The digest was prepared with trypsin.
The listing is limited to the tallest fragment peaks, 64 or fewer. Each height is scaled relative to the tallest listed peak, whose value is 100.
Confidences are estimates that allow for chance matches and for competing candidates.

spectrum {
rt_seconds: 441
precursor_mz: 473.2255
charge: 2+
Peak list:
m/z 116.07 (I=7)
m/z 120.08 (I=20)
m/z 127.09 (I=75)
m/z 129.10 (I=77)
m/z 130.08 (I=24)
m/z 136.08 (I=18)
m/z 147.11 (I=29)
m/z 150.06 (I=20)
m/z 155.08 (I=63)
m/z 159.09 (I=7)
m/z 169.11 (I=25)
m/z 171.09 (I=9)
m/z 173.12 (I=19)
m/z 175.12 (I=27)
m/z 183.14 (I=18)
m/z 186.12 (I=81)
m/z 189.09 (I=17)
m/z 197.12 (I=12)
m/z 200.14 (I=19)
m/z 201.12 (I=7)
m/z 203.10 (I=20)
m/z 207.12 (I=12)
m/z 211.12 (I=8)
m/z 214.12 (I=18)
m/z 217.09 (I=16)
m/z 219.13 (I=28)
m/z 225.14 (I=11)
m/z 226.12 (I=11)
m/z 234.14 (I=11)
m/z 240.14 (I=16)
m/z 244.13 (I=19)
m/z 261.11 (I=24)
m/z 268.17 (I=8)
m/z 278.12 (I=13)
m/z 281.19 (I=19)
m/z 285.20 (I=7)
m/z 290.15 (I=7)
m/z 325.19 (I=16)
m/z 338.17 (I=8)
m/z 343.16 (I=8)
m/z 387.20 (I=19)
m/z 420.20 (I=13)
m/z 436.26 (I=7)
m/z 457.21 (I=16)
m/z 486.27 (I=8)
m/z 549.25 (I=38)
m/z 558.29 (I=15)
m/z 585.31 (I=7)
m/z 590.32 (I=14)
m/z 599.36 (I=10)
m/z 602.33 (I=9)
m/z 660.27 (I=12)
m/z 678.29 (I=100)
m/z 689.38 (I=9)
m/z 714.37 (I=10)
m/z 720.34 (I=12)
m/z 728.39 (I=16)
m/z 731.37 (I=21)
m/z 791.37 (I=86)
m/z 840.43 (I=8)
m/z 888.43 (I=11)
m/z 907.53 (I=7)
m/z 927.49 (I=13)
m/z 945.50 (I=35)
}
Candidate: GPLEENMR
Conf.: 99%
Alternative assignments: none in contention
Mods: none
Molecular formula: C38H64N12O14S
Theoretical neutral mass: 944.4386 Da
Precursor mass error: -2.2 ppm
Backbone bonds with an ion: 6 of 7
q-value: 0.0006
Neutral mass: 944.436 Da
Fragment annotation: a2 = 127.09, b2 = 155.08, y1 = 175.12, b3 = 268.17, y3 = 420.20, y4 = 549.25, y5-H2O = 660.27, y5 = 678.29, y6 = 791.37, y7 = 888.43